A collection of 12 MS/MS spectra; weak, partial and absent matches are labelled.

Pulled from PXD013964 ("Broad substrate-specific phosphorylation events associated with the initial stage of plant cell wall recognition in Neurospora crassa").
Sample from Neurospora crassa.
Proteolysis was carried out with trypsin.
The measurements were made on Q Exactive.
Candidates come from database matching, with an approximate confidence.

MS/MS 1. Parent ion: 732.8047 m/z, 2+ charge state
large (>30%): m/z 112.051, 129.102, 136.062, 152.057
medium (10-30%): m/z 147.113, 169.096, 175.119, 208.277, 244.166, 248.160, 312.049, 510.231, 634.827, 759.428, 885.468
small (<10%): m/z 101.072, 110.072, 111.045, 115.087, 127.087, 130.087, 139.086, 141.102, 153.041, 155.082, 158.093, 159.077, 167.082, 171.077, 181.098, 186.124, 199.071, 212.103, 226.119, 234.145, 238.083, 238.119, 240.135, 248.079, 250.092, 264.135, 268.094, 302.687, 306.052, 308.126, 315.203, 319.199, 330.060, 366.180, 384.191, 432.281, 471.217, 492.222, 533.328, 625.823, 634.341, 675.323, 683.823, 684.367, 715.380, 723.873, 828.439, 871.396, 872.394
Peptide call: [Acetyl]-S[Phospho]SGKGS[Phospho]PETLATK (more likely than not) or [Acetyl]-SS[Phospho]GKGS[Phospho]PETLATK (less likely)
Ions assigned (best match):
- y1, 147.11
- y2, 248.16
- y3, 319.20
- y4, 432.28
- y5, 533.33
- y7, 759.43
- y9^2, 492.22
- y1-H2O, 129.10
- y1-NH3, 130.09
- y8-H3PO4, 828.44
- y9-H3PO4, 885.47
- b2-H3PO4, 199.07
- b4-H3PO4, 384.19
- p-H3PO4^2, 683.82

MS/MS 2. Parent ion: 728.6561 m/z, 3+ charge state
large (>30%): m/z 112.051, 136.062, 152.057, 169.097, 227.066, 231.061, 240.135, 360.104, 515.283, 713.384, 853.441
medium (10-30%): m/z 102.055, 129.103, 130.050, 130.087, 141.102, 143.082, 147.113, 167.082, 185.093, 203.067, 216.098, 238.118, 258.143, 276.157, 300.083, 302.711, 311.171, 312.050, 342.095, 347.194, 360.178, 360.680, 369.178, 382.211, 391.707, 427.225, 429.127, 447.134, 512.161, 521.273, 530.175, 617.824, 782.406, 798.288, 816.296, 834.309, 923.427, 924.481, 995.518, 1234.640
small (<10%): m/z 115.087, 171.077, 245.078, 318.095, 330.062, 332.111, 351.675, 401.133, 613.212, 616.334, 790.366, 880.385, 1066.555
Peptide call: KEGEEEVKAEET[Phospho]ETPAEAK (more likely than not) or KEGEEEVKAEETET[Phospho]PAEAK (less likely)
Ions assigned (best match):
- y1, 147.11
- y3, 347.19
- y5, 515.28
- y6, 616.33
- b2, 258.14
- y1-H2O, 129.10
- y1-NH3, 130.09
- b2-H2O, 240.14
- imm. E, 102.06

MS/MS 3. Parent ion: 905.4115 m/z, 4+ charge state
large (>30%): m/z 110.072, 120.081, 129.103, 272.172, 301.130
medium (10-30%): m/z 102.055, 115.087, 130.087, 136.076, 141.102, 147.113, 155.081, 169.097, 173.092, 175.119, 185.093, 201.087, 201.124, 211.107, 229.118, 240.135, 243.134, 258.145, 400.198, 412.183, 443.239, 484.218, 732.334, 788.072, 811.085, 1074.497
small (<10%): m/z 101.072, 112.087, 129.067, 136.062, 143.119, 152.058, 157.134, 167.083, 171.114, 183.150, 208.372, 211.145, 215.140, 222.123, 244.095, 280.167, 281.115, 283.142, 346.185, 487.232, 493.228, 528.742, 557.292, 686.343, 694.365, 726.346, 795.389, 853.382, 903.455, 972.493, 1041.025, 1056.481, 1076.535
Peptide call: YHVSSTGPSSALESPANEVGASHFGMDHIITS[Phospho]PR (more likely than not) or YHVSSTGPSSALESPANEVGASHFGMDHIIT[Phospho]SPR (less likely)
Ions assigned (best match):
- y1, 175.12
- y2, 272.17
- y7, 903.46
- y15^2, 853.38
- b2, 301.13
- b3, 400.20
- b4, 487.23
- b7, 732.33
- b11, 1074.50
- b10-H2O^2, 493.23
- b11-H2O, 1056.48
- b11-H2O^2, 528.74
- int. GA-CO, 101.07
- int. GA, 129.07
- int. PA-CO, 141.10
- int. GP, 155.08
- int. PS-H2O, 167.08
- int. PA, 169.10
- int. PS, 185.09
- int. EV-CO, 201.12
- int. EV-H2O, 211.11
- int. IT, 215.14
- int. EV, 229.12
- int. LE, 243.13
- int. NE, 244.10
- int. PAN, 283.14
- int. PANE, 412.18
- imm. E, 102.06
- imm. H, 110.07
- imm. R-NH3, 112.09
- imm. F, 120.08
- imm. Y, 136.08

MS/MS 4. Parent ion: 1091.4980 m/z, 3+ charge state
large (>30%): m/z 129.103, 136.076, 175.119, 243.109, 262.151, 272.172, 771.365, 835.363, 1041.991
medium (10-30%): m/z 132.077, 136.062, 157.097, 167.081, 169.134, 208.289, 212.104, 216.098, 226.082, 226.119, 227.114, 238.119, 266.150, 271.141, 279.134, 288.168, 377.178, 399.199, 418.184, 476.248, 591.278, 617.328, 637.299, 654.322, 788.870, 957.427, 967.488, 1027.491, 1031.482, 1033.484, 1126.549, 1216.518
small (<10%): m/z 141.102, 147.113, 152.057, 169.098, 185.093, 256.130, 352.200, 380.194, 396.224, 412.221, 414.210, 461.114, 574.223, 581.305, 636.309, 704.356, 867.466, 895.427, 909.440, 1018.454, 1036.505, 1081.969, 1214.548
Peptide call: GVNQPSAPSAPNLANASGEVVNS[Phospho]PVPM[Oxidation]DVDSR (highly likely)
Ions assigned:
- y1, 175.12
- y2, 262.15
- y3, 377.18
- y4, 476.25
- y5, 591.28
- y7, 835.36
- y7^2, 418.18
- y9, 1031.48
- b2, 157.10
- b3, 271.14
- b4, 399.20
- b7, 654.32
- b10, 909.44
- y9-CH4SO, 967.49
- y11-H3PO4, 1214.55
- y14-H3PO4^2, 771.37
- b7-H2O, 636.31
- b7-NH3, 637.30
- a2, 129.10
- int. AP-CO, 141.10
- int. PS-H2O, 167.08
- int. AP, 169.10
- int. PS, 185.09
- int. PN, 212.10
- int. ASG, 216.10
- int. QP, 226.12
- int. PSA-H2O, 238.12
- int. NQ, 243.11
- int. PSA, 256.13
- int. APNL, 396.22
- int. PNLANA, 581.31

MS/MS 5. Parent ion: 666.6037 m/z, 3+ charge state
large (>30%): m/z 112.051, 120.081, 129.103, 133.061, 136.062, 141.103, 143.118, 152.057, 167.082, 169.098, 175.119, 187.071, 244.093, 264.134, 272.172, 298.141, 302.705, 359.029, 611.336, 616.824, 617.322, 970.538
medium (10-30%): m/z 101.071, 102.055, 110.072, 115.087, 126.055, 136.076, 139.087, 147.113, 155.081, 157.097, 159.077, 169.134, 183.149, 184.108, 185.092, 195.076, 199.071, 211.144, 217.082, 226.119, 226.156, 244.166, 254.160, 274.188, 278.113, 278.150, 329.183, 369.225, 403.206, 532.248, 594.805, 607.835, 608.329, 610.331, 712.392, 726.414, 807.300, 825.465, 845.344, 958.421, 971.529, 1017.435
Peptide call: DAGIPAEQC[Carbamidomethyl]IS[Phospho]EDEGNGR (highly likely)
Ions assigned:
- y1, 175.12
- y4, 403.21
- y5, 532.25
- b2, 187.07
- b3, 244.09
- y8-H3PO4, 845.34
- y9-H3PO4, 958.42
- a2, 159.08
- imm. Q, 101.07
- imm. E, 102.06

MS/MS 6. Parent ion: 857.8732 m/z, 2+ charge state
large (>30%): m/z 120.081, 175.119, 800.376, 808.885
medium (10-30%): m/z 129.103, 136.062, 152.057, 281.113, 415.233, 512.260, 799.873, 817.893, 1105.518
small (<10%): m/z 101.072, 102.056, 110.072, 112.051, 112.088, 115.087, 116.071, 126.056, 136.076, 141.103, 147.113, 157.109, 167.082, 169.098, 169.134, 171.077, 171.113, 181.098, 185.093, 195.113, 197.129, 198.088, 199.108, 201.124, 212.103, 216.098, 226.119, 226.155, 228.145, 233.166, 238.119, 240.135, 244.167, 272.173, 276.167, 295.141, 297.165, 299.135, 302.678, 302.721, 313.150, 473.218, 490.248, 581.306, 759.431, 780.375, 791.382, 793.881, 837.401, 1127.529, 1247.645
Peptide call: RASQS[Phospho]PGNPYSPSMR (about even) or RAS[Phospho]QSPGNPYSPSMR (less likely)
Ions assigned (best match):
- y1, 175.12
- y4, 490.25
- y7, 837.40
- y10, 1105.52
- b2, 228.15
- y1-H2O, 157.11
- y4-NH3, 473.22
- b3-H2O, 297.17
- b5-H3PO4, 512.26
- b8-H3PO4, 780.38
- b11-H3PO4, 1127.53
- p-H3PO4^2, 808.89
- imm. Q, 101.07
- imm. R-NH3, 112.09
- imm. Y, 136.08

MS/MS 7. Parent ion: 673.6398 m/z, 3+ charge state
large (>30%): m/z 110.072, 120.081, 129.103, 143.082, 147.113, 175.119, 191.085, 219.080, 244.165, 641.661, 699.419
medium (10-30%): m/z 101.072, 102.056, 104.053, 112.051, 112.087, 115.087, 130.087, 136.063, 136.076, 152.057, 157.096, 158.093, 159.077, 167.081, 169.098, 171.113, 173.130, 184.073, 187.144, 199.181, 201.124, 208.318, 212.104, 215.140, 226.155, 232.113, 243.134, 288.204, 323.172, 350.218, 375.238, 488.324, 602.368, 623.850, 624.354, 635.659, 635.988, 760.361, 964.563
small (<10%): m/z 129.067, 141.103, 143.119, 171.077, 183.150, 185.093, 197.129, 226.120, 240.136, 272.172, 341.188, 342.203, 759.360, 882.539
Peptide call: SMLGM[Oxidation]SMANTS[Phospho]LPNISLR (less likely) or SMLGM[Oxidation]SMANT[Phospho]SLPNISLR (less likely) or SMLGMS[Phospho]M[Oxidation]ANTSLPNISLR (less likely) or SMLGM[Oxidation]S[Phospho]MANTSLPNISLR (less likely)
Ions assigned (best match):
- y1, 175.12
- y2, 288.20
- y3, 375.24
- y4, 488.32
- y5, 602.37
- y6, 699.42
- y6^2, 350.22
- b2, 219.08
- y1-NH3, 158.09
- a2, 191.09
- imm. M, 104.05
- imm. R-NH3, 112.09

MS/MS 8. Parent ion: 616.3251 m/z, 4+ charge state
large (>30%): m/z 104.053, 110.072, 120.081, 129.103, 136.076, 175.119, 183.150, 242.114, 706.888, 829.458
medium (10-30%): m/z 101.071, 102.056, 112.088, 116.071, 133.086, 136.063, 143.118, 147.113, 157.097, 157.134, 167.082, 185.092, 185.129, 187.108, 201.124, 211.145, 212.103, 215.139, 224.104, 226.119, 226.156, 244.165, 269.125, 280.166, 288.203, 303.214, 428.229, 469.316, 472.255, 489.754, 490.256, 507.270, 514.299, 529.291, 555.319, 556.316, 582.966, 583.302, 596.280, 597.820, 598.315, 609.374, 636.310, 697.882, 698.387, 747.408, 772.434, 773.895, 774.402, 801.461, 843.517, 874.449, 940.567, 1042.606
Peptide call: RPILEYGPPNGVMPPPPT[Phospho]PKPK (highly likely)
Ions assigned:
- y1, 147.11
- y2, 244.17
- y4, 469.32
- b5, 609.37
- b6, 772.43
- b7, 829.46
- b11^2, 597.82
- y1-H2O, 129.10
- y2-H2O, 226.16
- y8-H3PO4, 843.52
- y9-H3PO4, 940.57
- b3-H2O^2, 175.12
- a7, 801.46
- int. PNG, 269.13
- imm. E, 102.06
- imm. M, 104.05
- imm. R-NH3, 112.09
- imm. Y, 136.08

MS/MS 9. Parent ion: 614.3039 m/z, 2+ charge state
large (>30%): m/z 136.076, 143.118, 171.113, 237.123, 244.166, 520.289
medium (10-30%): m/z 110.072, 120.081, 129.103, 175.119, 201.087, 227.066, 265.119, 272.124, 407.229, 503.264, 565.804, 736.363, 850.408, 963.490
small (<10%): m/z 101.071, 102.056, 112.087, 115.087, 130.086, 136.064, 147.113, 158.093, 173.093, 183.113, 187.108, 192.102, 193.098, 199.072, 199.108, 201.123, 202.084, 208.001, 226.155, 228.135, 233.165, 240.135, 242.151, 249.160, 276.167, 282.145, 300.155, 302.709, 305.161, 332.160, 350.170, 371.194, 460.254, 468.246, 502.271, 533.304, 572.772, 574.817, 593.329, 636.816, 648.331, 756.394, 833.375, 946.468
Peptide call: TYINSEPTFR (almost certain)
Ions assigned:
- y1, 175.12
- y4, 520.29
- y6, 736.36
- y7, 850.41
- y8, 963.49
- b2, 265.12
- y1-NH3, 158.09
- y2-NH3, 305.16
- y4-NH3, 503.26
- y7-NH3, 833.38
- y8-NH3, 946.47
- a2, 237.12
- int. PT-CO, 171.11
- int. PT, 199.11
- int. NS, 202.08
- int. IN, 228.14
- imm. E, 102.06
- imm. R-NH3, 112.09
- imm. F, 120.08
- imm. Y, 136.08

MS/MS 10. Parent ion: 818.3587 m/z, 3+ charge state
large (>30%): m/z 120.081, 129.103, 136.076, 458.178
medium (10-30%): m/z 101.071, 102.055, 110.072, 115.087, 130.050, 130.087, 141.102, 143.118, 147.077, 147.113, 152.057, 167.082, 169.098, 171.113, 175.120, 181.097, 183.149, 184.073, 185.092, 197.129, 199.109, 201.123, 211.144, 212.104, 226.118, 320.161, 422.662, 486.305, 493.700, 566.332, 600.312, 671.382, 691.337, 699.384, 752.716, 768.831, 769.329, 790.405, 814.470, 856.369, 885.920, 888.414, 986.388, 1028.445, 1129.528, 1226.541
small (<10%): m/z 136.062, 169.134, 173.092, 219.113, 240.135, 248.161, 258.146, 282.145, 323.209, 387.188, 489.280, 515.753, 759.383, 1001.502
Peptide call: RHS[Phospho]YYGAALQPTTASGSGYEEK (more likely than not) or RHSY[Phospho]YGAALQPTTASGSGYEEK (less likely) or RHSYY[Phospho]GAALQPTTASGSGYEEK (less likely)
Ions assigned (best match):
- y1, 147.11
- y7, 769.33
- y8, 856.37
- y10, 1028.45
- y12, 1226.54
- b6^2, 422.66
- b7^2, 458.18
- b8, 986.39
- b8^2, 493.70
- y1-H2O, 129.10
- y1-NH3, 130.09
- y2-H2O, 258.15
- y3-H2O, 387.19
- b8-H3PO4, 888.41
- b9-H3PO4, 1001.50
- imm. Q, 101.07
- imm. E, 102.06
- imm. H, 110.07
- imm. Y, 136.08

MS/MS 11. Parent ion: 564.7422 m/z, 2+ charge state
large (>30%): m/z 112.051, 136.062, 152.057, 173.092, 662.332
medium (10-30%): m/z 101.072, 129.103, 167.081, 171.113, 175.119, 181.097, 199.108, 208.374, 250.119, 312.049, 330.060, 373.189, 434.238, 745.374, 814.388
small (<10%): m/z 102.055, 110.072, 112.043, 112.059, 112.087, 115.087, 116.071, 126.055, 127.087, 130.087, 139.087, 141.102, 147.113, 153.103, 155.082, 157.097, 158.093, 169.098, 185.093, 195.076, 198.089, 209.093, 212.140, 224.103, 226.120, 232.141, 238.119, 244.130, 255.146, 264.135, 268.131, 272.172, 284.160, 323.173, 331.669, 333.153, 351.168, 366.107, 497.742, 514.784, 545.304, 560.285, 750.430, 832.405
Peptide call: TPST[Phospho]PMTASR (highly likely) or TPS[Phospho]TPMTASR (less likely)
Ions assigned (best match):
- y1, 175.12
- y4, 434.24
- y6, 662.33
- y6^2, 331.67
- b2, 199.11
- y1-NH3, 158.09
- y7-H3PO4, 745.37
- y7-H3PO4^2, 373.19
- y8-H3PO4, 832.41
- b2-H2O, 181.10
- b3-H2O, 268.13
- a2, 171.11
- int. PST[Phospho], 366.11
- imm. R-NH3, 112.09

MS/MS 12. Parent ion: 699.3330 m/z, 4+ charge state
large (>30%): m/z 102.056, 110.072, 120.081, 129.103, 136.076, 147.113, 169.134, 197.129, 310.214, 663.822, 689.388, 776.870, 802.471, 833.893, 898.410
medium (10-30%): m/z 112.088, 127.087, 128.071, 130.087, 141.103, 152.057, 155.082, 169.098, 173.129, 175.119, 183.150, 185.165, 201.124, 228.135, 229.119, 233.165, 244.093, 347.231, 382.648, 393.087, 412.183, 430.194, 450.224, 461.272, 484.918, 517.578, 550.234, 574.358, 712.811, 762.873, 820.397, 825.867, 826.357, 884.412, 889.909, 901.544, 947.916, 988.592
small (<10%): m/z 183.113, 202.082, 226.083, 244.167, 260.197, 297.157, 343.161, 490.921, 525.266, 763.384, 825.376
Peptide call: RS[Phospho]HSFSYPRPEPENEVLDINSIK (about even) or RSHS[Phospho]FSYPRPEPENEVLDINSIK (less likely) or RSHSFS[Phospho]YPRPEPENEVLDINSIK (less likely)
Ions assigned (best match):
- y1, 147.11
- y2, 260.20
- y3, 347.23
- y4, 461.27
- y5, 574.36
- y6, 689.39
- y7, 802.47
- y8, 901.54
- b11^2, 712.81
- b13^2, 825.87
- y1-H2O, 129.10
- y1-NH3, 130.09
- b4-H3PO4, 450.22
- b6-H2O^2, 382.65
- b11-H3PO4^2, 663.82
- b13-H3PO4^2, 776.87
- b14-H3PO4^2, 833.89
- b15-H3PO4^2, 898.41
- int. SI-CO, 173.13
- int. SI-H2O, 183.11
- int. SI, 201.12
- int. NS, 202.08
- int. EN-H2O, 226.08
- int. IN, 228.14
- int. EV, 229.12
- int. EN, 244.09
- int. NEV, 343.16
- int. DINS, 430.19
- imm. E, 102.06
- imm. H, 110.07
- imm. R-NH3, 112.09
- imm. F, 120.08
- imm. Y, 136.08